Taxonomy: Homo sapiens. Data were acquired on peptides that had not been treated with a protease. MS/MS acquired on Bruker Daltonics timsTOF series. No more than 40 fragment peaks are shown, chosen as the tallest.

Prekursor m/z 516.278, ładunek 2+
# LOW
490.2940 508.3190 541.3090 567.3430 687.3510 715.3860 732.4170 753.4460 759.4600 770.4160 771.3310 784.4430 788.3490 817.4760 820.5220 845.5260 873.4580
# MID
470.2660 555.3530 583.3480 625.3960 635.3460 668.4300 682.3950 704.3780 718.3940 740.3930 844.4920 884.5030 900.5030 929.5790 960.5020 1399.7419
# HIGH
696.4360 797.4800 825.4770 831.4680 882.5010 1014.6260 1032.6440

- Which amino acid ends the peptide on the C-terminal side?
  Methionine, i.e. M.

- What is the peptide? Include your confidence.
  1) AELRLLEGM (99%)

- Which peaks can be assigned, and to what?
  b4 = 470.2660, a5 = 555.3530, b5 = 583.3480, a6 = 668.4300, b6 = 696.4360, y6 = 718.3940, a7 = 797.4800, b7 = 825.4770, y7 = 831.4680, b8 = 882.5010, y8 = 960.5020

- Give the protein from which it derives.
  Tyrosine-protein kinase Fes/Fps (FES, P07332), residues 22 to 30.

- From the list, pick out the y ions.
  y6, y7 and y8.